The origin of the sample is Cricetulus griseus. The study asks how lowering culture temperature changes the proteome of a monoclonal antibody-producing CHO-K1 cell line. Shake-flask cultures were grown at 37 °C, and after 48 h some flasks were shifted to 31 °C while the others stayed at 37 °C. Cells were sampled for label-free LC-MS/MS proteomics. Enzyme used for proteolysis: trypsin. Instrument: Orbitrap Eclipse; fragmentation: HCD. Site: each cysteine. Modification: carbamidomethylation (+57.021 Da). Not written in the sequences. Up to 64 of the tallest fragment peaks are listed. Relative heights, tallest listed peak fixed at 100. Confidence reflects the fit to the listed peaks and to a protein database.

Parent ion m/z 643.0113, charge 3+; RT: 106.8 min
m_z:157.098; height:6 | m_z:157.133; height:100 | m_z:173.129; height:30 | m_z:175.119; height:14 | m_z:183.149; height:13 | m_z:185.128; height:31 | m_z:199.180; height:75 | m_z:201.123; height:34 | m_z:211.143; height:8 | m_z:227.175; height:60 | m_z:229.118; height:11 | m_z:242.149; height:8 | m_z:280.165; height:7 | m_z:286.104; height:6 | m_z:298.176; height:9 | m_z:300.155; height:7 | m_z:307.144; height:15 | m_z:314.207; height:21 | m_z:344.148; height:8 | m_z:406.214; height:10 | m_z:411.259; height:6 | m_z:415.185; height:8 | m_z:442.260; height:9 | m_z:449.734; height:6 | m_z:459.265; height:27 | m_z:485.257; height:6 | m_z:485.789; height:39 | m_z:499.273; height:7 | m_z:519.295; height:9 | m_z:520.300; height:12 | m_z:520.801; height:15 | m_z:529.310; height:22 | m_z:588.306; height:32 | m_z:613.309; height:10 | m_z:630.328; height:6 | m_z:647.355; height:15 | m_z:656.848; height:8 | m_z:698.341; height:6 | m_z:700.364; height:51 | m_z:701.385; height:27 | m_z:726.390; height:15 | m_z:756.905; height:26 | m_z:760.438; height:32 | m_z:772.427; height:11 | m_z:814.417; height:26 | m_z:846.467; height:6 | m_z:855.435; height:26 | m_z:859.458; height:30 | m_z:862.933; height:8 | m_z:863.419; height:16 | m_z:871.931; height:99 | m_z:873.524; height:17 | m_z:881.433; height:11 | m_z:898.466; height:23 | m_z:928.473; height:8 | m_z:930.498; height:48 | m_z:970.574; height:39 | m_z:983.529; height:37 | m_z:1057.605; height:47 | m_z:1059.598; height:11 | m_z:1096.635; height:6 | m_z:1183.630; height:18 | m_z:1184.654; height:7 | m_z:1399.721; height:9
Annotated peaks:
- y9, 930.498
- b2, 201.123
- y5, 588.306
- a2, 173.129
- y8, 859.458
- y4, 459.265
- y6, 701.385
- y16-NH3++, 855.435
- b8, 898.466
- b3, 314.207
- y1, 175.119
- y7, 772.427
- b8-NH3, 881.433
- b4, 442.260
- int(LEG), 300.155
Best hit: TVLQIDNNVASALEGINR
Est. probability: 0.99
Mods: none; Mass error: -2.6 ppm; Explained intensity: 26%; Source protein: Mitochondrial import receptor subunit TOM34 (Tomm34, A0A3L7HDR5); Residues: 110-127
Apparently also in the isolation window: LLSPLLQIVCK, charge 2, m/z 642.39; its peaks: b2 227.175, y2 307.144, b4 411.259, y4 519.295, y5 647.355, y6 760.438, y7 873.524, y8 970.574, y9 1057.605